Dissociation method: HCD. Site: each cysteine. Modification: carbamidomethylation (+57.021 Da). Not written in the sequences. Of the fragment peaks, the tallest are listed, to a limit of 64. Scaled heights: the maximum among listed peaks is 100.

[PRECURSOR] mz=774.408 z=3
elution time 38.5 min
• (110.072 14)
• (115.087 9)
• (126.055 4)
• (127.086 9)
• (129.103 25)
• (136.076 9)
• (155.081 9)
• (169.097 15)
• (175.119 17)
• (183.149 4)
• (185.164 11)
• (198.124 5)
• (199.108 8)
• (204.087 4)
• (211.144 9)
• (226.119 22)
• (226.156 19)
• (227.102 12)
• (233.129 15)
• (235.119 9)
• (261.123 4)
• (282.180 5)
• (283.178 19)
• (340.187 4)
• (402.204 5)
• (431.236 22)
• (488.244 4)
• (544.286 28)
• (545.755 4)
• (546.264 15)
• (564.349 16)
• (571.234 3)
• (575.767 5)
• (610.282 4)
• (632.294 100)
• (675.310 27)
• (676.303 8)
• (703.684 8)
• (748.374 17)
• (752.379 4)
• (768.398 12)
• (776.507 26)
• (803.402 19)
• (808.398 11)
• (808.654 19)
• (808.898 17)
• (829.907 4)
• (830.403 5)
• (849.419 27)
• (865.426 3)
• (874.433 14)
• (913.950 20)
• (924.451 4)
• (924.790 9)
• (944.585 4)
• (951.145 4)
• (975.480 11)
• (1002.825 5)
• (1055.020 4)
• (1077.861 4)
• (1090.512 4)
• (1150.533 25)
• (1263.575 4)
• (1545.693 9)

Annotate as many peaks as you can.
y1+ = 175.12, a2+ = 185.16, int. PAG = 226.12, int. PAL = 282.18, int. GPK = 283.18, y7++ = 402.20, y4+ = 431.24, y9++ = 488.24, y10++ = 545.76, y5+ = 546.26, int. PAGTED = 571.23, y11++ = 610.28, y6+ = 675.31, prec-H2O+++ = 768.40, b8+ = 776.51, y7+ = 803.40, y16++ = 829.91, y16++ 13C = 830.40, y17++ = 865.43, y8+ = 874.43, y18++ = 913.95, b10+ = 944.59, y9+ = 975.48, y21++ = 1055.02, y10+ = 1090.51, y15+ = 1545.69

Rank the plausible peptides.
1. VLGPKPALPAGTEDTAKEDAANR, 99%

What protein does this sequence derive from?
Gelsolin (GSN, P06396), residues 273 to 295.

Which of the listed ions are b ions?
b8 and b10.

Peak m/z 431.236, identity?
That peak, m/z 431.236, is y4+: the last 4 residues (AANR), charge 1+.

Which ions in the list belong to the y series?
y1, y4, y5, y6, y7, y8, y9, y10, y11, y15, y16, y17, y18 and y21.